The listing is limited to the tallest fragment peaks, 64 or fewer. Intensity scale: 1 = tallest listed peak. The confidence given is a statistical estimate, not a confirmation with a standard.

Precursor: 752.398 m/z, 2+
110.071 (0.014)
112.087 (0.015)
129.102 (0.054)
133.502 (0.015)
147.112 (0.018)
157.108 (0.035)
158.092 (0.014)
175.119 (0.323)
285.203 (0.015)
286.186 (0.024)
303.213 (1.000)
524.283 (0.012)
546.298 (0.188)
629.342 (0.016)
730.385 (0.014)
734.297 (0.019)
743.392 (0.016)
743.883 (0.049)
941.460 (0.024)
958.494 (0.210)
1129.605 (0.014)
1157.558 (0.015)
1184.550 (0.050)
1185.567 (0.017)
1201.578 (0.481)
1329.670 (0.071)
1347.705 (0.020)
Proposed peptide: RSTVGQTIDQDKR [0.99]
Share of listed intensity explained: 93%
Bonds covered: 5 of 12
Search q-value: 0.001
Protein match: Nucleotidyl transferase domain-containing protein (PCOR1329_LOCUS66667, A0ABN9WIT7)
Location: 284-296
Stretches of unproven order: R1-Q6, I8-D9, Q10-D11
Fragment matches: {"303.213": "y2", "1201.578": "b11", "175.119": "y1", "958.494": "b9", "546.298": "y4", "1329.670": "b12", "1184.550": "b11-NH3", "743.883": "precursor-NH3++", "157.108": "y1-H2O", "941.460": "b9-NH3", "286.186": "y2-NH3", "743.392": "precursor-H2O++", "629.342": "b6", "285.203": "y2-H2O", "112.087": "imm(R-NH3)", "158.092": "y1-NH3", "730.385": "b7"}

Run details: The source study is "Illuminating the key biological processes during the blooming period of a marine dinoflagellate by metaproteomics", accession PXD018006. The sample derives from Prorocentrum donghaiense. Sample conditions: material: cells (field phytoplankton); setting: coastal sea, dinoflagellate bloom area; extract: tryptic peptides, high-pH reversed-phase fraction. Protease for the digest: trypsin. Run on Q Exactive HF, fragmented with HCD.